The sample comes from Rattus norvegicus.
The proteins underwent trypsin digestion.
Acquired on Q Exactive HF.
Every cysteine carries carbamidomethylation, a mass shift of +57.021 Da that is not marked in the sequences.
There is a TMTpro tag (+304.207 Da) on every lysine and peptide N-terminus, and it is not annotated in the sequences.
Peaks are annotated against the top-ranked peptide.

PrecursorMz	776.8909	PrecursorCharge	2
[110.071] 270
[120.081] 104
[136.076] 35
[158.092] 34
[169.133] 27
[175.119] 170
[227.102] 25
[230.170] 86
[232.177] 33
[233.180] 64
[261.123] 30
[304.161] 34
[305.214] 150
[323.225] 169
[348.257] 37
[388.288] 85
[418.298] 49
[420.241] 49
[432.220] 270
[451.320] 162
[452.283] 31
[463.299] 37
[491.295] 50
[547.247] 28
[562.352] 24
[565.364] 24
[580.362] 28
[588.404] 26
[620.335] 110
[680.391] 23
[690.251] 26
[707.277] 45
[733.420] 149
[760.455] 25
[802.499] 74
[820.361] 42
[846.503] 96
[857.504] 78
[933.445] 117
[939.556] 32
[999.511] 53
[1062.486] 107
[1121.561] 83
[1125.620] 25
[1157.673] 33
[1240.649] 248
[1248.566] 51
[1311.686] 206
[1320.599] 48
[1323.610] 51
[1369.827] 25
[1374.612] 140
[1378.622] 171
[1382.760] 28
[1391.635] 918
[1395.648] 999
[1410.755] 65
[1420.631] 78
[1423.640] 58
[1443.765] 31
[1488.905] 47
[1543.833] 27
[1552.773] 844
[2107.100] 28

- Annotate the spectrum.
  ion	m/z
y1 +R	175.12
y2 +E	304.16
y3 +Q	432.22
y4 +D	547.25
y5 +C	707.28
y6 +I	820.36
y7 +L	933.45
y8 +E	1062.49
b1 +W	491.30
b2 +E	620.34
b3 +L	733.42
b4 +I	846.50
b6 +CD	1121.56
y1-17	158.09
y5-17	690.25
a1	463.30
prec	1552.77
whole tag	305.21

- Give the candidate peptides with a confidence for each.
  1) WELICDQER - 0.99

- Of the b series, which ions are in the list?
  b1, b2, b3, b4 and b6.

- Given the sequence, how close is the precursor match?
  The deviation from the calculated m/z of 776.8911 is -0.2 ppm.

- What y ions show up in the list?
  y1, y2, y3, y4, y5, y6, y7 and y8.